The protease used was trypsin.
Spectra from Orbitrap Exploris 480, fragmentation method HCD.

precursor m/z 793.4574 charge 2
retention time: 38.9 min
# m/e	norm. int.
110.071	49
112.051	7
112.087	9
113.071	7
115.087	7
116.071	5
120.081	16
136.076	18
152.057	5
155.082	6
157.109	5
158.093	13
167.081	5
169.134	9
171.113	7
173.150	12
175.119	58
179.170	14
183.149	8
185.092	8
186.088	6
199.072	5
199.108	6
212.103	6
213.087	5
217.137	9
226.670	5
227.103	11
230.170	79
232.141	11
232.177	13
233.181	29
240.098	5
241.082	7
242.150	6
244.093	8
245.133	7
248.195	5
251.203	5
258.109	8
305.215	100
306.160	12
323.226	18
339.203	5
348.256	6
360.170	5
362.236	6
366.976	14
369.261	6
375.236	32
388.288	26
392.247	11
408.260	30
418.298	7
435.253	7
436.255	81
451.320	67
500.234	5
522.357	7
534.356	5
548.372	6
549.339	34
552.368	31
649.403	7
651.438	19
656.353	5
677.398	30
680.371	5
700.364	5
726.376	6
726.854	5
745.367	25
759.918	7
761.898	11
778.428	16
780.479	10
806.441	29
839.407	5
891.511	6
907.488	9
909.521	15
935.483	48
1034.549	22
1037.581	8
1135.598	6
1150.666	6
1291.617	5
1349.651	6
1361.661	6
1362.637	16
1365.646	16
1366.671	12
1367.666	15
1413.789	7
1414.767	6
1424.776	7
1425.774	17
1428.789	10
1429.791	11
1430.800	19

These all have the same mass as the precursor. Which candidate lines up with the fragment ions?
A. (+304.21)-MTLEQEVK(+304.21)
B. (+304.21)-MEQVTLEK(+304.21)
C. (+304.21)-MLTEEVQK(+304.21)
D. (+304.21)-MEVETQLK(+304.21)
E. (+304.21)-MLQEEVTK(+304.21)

E
Count the b and y ions that match: 5 for A, 4 for B, 6 for C, 4 for D and 14 for E.

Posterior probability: 0.99
Assignments:
305.215 → cleaved tag
408.260 → a1
436.255 → b1
451.320 → y1
500.234 → int(LQEE)
534.356 → y2-H2O
549.339 → b2
552.368 → y2
649.403 → a3
651.438 → y3
677.398 → b3
780.479 → y4
806.441 → b4
891.511 → y5-H2O
907.488 → a5
909.521 → y5
935.483 → b5
1034.549 → b6
1037.581 → y6
1135.598 → b7
1150.666 → y7